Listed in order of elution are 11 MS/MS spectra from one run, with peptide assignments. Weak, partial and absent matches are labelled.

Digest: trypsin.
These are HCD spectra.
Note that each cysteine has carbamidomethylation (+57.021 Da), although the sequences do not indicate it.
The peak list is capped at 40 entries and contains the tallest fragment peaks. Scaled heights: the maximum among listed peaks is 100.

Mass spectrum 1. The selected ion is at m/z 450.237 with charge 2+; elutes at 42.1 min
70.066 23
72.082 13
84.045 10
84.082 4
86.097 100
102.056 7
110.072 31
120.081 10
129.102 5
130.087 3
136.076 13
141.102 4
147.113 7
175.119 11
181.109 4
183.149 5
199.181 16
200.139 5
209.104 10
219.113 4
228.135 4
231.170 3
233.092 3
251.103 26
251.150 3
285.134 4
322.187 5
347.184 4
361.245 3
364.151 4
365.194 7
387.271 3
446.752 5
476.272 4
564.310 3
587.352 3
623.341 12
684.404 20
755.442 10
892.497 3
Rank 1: no confident match
Precursor neutral mass: 898.459 Da

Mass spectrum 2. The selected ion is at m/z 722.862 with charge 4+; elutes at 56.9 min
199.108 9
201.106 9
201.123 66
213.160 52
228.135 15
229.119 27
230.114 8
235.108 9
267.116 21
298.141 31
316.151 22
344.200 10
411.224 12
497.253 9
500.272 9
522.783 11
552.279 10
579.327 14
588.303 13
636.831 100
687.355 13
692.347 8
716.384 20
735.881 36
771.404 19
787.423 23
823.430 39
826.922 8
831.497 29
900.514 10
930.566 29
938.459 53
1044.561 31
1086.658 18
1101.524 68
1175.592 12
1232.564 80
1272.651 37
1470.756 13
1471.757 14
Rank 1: DLSLAQNASTNTQAPTPMGSLAHQIYR at M+3
Match confidence: 30%
Alternative assignments: DLSLAQN[Deamidated]ASTNTQAPTPMGSLAHQIYR at M+2 [30%]; DLSLAQNASTN[Deamidated]TQAPTPMGSLAHQIYR at M+2 [25%]; DLSLAQ[Deamidated]NASTNTQAPTPMGSLAHQIYR at M+2 [5%]
Precursor neutral mass: 2887.419 Da (M+3 peak)
What each peak is (first sequence):
199.108 9 int(PT)
201.106 9 none
201.123 66 a2
213.160 52 none
228.135 15 none
229.119 27 b2
230.114 8 int(TQ)
235.108 9 none
267.116 21 none
298.141 31 b3-H2O
316.151 22 b3
344.200 10 none
411.224 12 b4-H2O
497.253 9 none
500.272 9 b5
522.783 11 y9^2
552.279 10 none
579.327 14 y4
588.303 13 y10^2
636.831 100 y11^2
687.355 13 y12^2
692.347 8 none
716.384 20 y5
735.881 36 y13^2
771.404 19 y14^2
787.423 23 y6
823.430 39 none
826.922 8 y15-NH3^2
831.497 29 none
900.514 10 y7
930.566 29 none
938.459 53 none
1044.561 31 y9
1086.658 18 none
1101.524 68 none
1175.592 12 y10
1232.564 80 none
1272.651 37 y11
1470.756 13 y13
1471.757 14 y13 iso1

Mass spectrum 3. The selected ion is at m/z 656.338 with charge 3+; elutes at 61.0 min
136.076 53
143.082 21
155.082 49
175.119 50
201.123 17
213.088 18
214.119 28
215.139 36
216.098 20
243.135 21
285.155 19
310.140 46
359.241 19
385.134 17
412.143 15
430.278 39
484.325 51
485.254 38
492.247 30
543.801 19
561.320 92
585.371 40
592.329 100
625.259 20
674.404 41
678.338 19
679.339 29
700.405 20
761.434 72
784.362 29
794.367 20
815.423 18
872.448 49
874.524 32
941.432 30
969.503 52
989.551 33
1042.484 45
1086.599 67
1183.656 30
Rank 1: AAAAANN[Deamidated]GAAPPDLSLMALAR
Match confidence: 65%
Alternative assignments: AAAAAN[Deamidated]NGAAPPDLSLMALAR [30%]
Precursor neutral mass: 1965.992 Da
What each peak is (first sequence):
136.076 53 none
143.082 21 b2
155.082 49 none
175.119 50 y1
201.123 17 int(LS)
213.088 18 int(PD)
214.119 28 b3
215.139 36 none
216.098 20 none
243.135 21 none
285.155 19 b4
310.140 46 int(PPD)
359.241 19 y3
385.134 17 none
412.143 15 none
430.278 39 y4
484.325 51 none
485.254 38 none
492.247 30 none
543.801 19 y10^2
561.320 92 y5
585.371 40 none
592.329 100 y11^2
625.259 20 b8-NH3
674.404 41 y6
678.338 19 none
679.339 29 none
700.405 20 none
761.434 72 y7
784.362 29 b10
794.367 20 none
815.423 18 none
872.448 49 none
874.524 32 y8
941.432 30 none
969.503 52 none
989.551 33 y9
1042.484 45 none
1086.599 67 y10
1183.656 30 y11

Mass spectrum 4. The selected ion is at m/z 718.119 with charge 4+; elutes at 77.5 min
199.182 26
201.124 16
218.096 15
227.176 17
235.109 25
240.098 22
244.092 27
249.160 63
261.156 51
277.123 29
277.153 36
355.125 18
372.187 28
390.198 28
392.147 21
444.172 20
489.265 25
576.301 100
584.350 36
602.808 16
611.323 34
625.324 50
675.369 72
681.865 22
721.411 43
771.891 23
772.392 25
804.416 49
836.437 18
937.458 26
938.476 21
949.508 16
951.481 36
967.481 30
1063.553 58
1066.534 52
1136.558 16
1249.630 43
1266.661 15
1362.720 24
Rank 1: ILNQHTLENWLLAEQDFEVSVENK
Match confidence: 99%
Mods: none
Intensity explained: 55%
Precursor neutral mass: 2868.447 Da
What each peak is:
199.182 26 a2
201.124 16 none
218.096 15 none
227.176 17 b2
235.109 25 none
240.098 22 none
244.092 27 int(EN)
249.160 63 none
261.156 51 y2
277.123 29 none
277.153 36 none
355.125 18 none
372.187 28 y3-H2O
390.198 28 y3
392.147 21 int(DFE)
444.172 20 int(AEQD)
489.265 25 y4
576.301 100 y5
584.350 36 none
602.808 16 none
611.323 34 none
625.324 50 b10^2
675.369 72 y6
681.865 22 b11^2
721.411 43 none
771.891 23 none
772.392 25 none
804.416 49 y7
836.437 18 none
937.458 26 none
938.476 21 none
949.508 16 b8
951.481 36 y8
967.481 30 none
1063.553 58 b9
1066.534 52 none
1136.558 16 none
1249.630 43 b10
1266.661 15 none
1362.720 24 b11

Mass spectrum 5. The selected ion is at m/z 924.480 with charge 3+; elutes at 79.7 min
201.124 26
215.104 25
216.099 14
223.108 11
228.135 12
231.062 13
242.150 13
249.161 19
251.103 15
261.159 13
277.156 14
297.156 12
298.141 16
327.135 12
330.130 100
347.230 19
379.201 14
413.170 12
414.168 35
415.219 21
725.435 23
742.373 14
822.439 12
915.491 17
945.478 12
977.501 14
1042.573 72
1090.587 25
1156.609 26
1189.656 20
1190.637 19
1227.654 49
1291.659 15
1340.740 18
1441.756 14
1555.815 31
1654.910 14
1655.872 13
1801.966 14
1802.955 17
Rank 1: VDDISYYIFVNTIANPGYHQISLK at M+1
Match confidence: 99%
Mods: none
Intensity explained: 70%
Precursor neutral mass: 2770.418 Da (M+1 peak)
What each peak is:
201.124 26 int(IS)
215.104 25 b2
216.099 14 int(NT)
223.108 11 int(SY-CO)
228.135 12 none
231.062 13 int(DD)
242.150 13 int(QI)
249.161 19 int(YI-CO)
251.103 15 int(SY)
261.159 13 int(IF)
277.156 14 int(YI)
297.156 12 none
298.141 16 none
327.135 12 int(YY)
330.130 100 b3
347.230 19 y3
379.201 14 none
413.170 12 none
414.168 35 int(SYY)
415.219 21 none
725.435 23 y6
742.373 14 none
822.439 12 none
915.491 17 none
945.478 12 none
977.501 14 none
1042.573 72 y9
1090.587 25 none
1156.609 26 y10
1189.656 20 none
1190.637 19 none
1227.654 49 y11
1291.659 15 none
1340.740 18 y12
1441.756 14 none
1555.815 31 y14
1654.910 14 y15
1655.872 13 none
1801.966 14 y16
1802.955 17 y16 iso1

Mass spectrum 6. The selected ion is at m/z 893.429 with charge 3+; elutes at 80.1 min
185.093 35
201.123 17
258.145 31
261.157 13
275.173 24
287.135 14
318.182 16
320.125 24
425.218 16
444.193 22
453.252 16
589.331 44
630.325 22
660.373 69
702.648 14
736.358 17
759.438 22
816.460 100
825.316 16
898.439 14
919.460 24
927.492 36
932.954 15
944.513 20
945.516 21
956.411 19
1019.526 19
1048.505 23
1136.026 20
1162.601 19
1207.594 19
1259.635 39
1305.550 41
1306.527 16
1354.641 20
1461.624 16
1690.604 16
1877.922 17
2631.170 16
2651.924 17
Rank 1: LGFYSSWDSFDLPSMQGVASQVQK at M+1
Match confidence: 90%
Mods: none
Intensity explained: 61%
Precursor neutral mass: 2677.265 Da (M+1 peak)
What each peak is:
185.093 35 int(PS)
201.123 17 none
258.145 31 y2-NH3
261.157 13 none
275.173 24 y2
287.135 14 int(ASQ)
318.182 16 b3
320.125 24 none
425.218 16 none
444.193 22 int(PSMQ)
453.252 16 none
589.331 44 y5
630.325 22 y12^2
660.373 69 y6
702.648 14 none
736.358 17 none
759.438 22 y7
816.460 100 y8
825.316 16 none
898.439 14 none
919.460 24 none
927.492 36 y9-NH3
932.954 15 none
944.513 20 y9
945.516 21 y9 iso1
956.411 19 b8
1019.526 19 none
1048.505 23 none
1136.026 20 none
1162.601 19 y11
1207.594 19 none
1259.635 39 y12
1305.550 41 b11
1306.527 16 none
1354.641 20 none
1461.624 16 none
1690.604 16 none
1877.922 17 none
2631.170 16 none
2651.924 17 none

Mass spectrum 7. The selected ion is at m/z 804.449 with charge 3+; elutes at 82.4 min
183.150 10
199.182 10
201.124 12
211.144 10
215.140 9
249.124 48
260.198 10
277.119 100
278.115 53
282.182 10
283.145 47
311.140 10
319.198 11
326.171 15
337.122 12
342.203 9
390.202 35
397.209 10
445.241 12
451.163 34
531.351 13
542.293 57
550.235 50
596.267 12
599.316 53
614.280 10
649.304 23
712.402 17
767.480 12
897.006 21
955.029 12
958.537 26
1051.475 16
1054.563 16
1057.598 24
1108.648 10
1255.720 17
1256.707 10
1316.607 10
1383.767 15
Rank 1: FELIDPLAQQFNNLHVASILK at M+1
Match confidence: 90%
Mods: none
Intensity explained: 36%
Precursor neutral mass: 2410.325 Da (M+1 peak)
What each peak is:
183.150 10 none
199.182 10 none
201.124 12 none
211.144 10 none
215.140 9 none
249.124 48 a2
260.198 10 y2
277.119 100 b2
278.115 53 none
282.182 10 int(PLA)
283.145 47 none
311.140 10 none
319.198 11 none
326.171 15 int(IDP)
337.122 12 none
342.203 9 int(LID)
390.202 35 b3
397.209 10 int(DPLA)
445.241 12 none
451.163 34 none
531.351 13 y5
542.293 57 none
550.235 50 none
596.267 12 none
599.316 53 none
614.280 10 none
649.304 23 none
712.402 17 none
767.480 12 y7
897.006 21 y16^2
955.029 12 none
958.537 26 none
1051.475 16 none
1054.563 16 none
1057.598 24 none
1108.648 10 y10
1255.720 17 y11
1256.707 10 none
1316.607 10 none
1383.767 15 y12

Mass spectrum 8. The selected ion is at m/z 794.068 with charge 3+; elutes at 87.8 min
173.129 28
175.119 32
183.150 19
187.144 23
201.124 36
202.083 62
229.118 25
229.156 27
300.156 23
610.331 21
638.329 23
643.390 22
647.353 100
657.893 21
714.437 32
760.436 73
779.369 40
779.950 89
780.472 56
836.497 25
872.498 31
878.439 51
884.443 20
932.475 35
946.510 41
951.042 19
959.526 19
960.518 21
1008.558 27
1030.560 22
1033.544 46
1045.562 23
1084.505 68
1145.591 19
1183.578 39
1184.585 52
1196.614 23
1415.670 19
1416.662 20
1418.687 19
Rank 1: SNVSIHPYGEVYSWISNWLK at M+1
Match confidence: 90%
Mods: none
Intensity explained: 42%
Precursor neutral mass: 2379.182 Da (M+1 peak)
What each peak is:
173.129 28 none
175.119 32 none
183.150 19 none
187.144 23 none
201.124 36 none
202.083 62 b2
229.118 25 none
229.156 27 none
300.156 23 none
610.331 21 a6
638.329 23 b6
643.390 22 none
647.353 100 y5
657.893 21 none
714.437 32 none
760.436 73 y6
779.369 40 none
779.950 89 none
780.472 56 none
836.497 25 none
872.498 31 none
878.439 51 none
884.443 20 none
932.475 35 none
946.510 41 y7
951.042 19 none
959.526 19 none
960.518 21 none
1008.558 27 none
1030.560 22 none
1033.544 46 y8
1045.562 23 none
1084.505 68 b10
1145.591 19 none
1183.578 39 b11
1184.585 52 b11 iso1
1196.614 23 y9
1415.670 19 b13-H2O
1416.662 20 b13-H2O iso1
1418.687 19 none

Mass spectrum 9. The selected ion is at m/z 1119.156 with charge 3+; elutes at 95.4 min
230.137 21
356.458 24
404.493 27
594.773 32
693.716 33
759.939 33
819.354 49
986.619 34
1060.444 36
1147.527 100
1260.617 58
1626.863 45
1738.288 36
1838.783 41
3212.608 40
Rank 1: TNEMLTNDEECISDELEAIGTAVEEEQER at M+1
Match confidence: 50%
Alternative assignments: something else [50%]
Precursor neutral mass: 3354.446 Da (M+1 peak)
What each peak is:
230.137 21 none
356.458 24 none
404.493 27 none
594.773 32 none
693.716 33 none
759.939 33 none
819.354 49 y6
986.619 34 none
1060.444 36 none
1147.527 100 y10
1260.617 58 y11
1626.863 45 none
1738.288 36 none
1838.783 41 none
3212.608 40 none

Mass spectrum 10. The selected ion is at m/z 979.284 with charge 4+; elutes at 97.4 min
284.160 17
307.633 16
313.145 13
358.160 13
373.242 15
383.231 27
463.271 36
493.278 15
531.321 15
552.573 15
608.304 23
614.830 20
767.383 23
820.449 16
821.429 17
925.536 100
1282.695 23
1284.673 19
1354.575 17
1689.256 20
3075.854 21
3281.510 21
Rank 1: LTSVPPNIADLVSLQSLNLWNNQIEDLPPSISSLPK at M+1
Match confidence: 55%
Alternative assignments: something else [45%]
Precursor neutral mass: 3913.107 Da (M+1 peak)
What each peak is:
284.160 17 b3-H2O
307.633 16 none
313.145 13 none
358.160 13 int(IED)
373.242 15 none
383.231 27 b4-H2O
463.271 36 y9^2
493.278 15 int(PPNIA)
531.321 15 y5
552.573 15 none
608.304 23 int(PPNIAD)
614.830 20 none
767.383 23 none
820.449 16 none
821.429 17 none
925.536 100 y9
1282.695 23 y12
1284.673 19 none
1354.575 17 none
1689.256 20 none
3075.854 21 none
3281.510 21 none

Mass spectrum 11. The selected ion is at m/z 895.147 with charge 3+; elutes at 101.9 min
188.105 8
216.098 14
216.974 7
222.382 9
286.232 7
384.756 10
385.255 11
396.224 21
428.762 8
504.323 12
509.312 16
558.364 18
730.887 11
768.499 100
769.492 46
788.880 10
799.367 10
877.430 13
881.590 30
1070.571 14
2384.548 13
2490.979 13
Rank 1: LEVKKVAIVDFDYHAGNGTYQSVK at M+2
Match confidence: 30%
Alternative assignments: something else [70%]
Precursor neutral mass: 2682.419 Da (M+2 peak)
What each peak is:
188.105 8 none
216.098 14 none
216.974 7 none
222.382 9 none
286.232 7 none
384.756 10 b7^2
385.255 11 b7^2 iso1
396.224 21 none
428.762 8 none
504.323 12 none
509.312 16 none
558.364 18 none
730.887 11 none
768.499 100 b7
769.492 46 none
788.880 10 none
799.367 10 none
877.430 13 none
881.590 30 b8
1070.571 14 none
2384.548 13 none
2490.979 13 none